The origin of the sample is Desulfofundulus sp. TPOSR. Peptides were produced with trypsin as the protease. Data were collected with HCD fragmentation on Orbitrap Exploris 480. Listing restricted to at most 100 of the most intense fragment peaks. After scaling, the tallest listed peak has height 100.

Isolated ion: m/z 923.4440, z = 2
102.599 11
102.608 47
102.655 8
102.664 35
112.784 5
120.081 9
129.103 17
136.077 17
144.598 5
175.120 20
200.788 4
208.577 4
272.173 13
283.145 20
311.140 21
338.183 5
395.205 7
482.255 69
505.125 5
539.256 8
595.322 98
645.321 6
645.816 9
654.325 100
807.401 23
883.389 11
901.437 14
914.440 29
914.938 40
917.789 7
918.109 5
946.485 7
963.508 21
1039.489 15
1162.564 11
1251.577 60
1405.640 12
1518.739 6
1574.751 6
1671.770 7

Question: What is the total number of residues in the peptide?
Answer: The peptide has 15 residues.

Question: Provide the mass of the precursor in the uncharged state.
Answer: The m/z less the proton mass (1.00728), all multiplied by 2, is 1844.873 Da.

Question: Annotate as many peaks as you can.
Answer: y1 +R at 175.120, y2 +Y at 338.183, y3 +G at 395.205, y5 +SL at 595.322, y7 +PD at 807.401, y8 +R at 963.508, y8++ at 482.255, y11++ +QTD at 654.325, b2 +YF at 311.140, b4 +LD at 539.256, b7 +QTD at 883.389, b8 +R at 1039.489, b10 +PD at 1251.577, b14 at 1671.770, y8-NH3 at 946.485, y10-NH3 at 1162.564, y11-H2O++ at 645.321, y11-NH3++ at 645.816, y12-NH3 at 1405.640, y13-NH3 at 1518.739, a2 at 283.145, prec-H2O++ at 914.440, prec-NH3++ at 914.938, imm F at 120.081, imm Y at 136.077

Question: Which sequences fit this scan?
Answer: YFLDQTDRPDSLGYR
Chance of being right: 99%

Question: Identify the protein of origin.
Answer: Predicted transcription factor, homolog of eukaryotic MBF1 (SAMN02745219_02118, A0A1M6HVD3, Desulfofundulus thermosubterraneus), residues 127 to 141.